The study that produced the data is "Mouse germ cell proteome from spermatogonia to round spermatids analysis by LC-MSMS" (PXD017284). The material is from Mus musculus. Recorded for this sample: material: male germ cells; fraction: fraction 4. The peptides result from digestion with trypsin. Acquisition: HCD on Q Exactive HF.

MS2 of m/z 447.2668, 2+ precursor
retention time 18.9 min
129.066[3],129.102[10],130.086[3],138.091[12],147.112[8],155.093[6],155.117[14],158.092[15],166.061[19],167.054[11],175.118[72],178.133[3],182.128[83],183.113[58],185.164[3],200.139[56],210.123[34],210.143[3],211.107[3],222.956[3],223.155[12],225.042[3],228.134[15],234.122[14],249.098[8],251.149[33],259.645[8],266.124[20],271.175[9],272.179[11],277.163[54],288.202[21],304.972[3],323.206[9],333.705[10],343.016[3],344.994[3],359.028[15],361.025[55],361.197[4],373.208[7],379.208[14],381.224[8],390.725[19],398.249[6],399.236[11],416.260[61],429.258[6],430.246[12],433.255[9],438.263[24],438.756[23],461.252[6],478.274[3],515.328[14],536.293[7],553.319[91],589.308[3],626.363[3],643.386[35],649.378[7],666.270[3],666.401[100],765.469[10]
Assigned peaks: 175.118 [y1], 288.202 [y2], 416.260 [y3], 553.319 [y4], 277.163 [y4^2+], 666.401 [y5], 333.705 [y5^2+], 765.469 [y6], 228.134 [b2], 478.274 [b4], 158.092 [y1-NH3], 271.175 [y2-NH3], 398.249 [y3-H2O], 399.236 [y3-NH3], 536.293 [y4-NH3], 649.378 [y5-NH3], 210.123 [b2-H2O], 211.107 [b2-NH3], 323.206 [b3-H2O], 461.252 [b4-NH3], 589.308 [b5-NH3], 200.139 [a2], 438.263 [p-H2O^2+], 438.756 [p-NH3^2+], 223.155 [int. LH-CO], 251.149 [int. LH], 266.124 [int. HQ], 379.208 [int. LHQ]
Peptide call: QVLHQLR [0.98]
Chemical formula: C39H68N14O10; Bonds covered: 6 of 6; Precursor neutral mass: 892.519 Da; Residues whose order the peaks leave open: none